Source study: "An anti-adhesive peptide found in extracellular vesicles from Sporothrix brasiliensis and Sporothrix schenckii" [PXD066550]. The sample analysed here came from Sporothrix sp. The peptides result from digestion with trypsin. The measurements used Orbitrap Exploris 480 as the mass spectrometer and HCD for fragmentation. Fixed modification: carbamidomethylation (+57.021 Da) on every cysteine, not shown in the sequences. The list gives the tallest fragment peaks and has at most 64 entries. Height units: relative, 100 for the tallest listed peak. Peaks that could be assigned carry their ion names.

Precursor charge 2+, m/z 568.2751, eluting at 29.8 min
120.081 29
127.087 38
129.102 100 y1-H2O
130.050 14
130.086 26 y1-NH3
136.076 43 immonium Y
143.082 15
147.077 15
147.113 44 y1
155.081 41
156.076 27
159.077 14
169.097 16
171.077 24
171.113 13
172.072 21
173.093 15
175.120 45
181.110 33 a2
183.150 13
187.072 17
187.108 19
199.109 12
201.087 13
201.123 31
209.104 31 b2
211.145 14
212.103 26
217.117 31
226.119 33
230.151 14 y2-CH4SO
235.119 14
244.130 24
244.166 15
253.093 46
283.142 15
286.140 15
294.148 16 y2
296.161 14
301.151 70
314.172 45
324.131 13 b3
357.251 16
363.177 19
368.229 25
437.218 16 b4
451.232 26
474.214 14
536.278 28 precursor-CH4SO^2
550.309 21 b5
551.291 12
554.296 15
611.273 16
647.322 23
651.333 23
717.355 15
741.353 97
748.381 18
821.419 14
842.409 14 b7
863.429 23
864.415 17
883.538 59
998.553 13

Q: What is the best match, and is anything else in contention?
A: HADLIYEM[Oxidation]K
Reliability: 99%
Not ruled out: nothing close

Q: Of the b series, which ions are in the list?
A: b2, b3, b4, b5 and b7.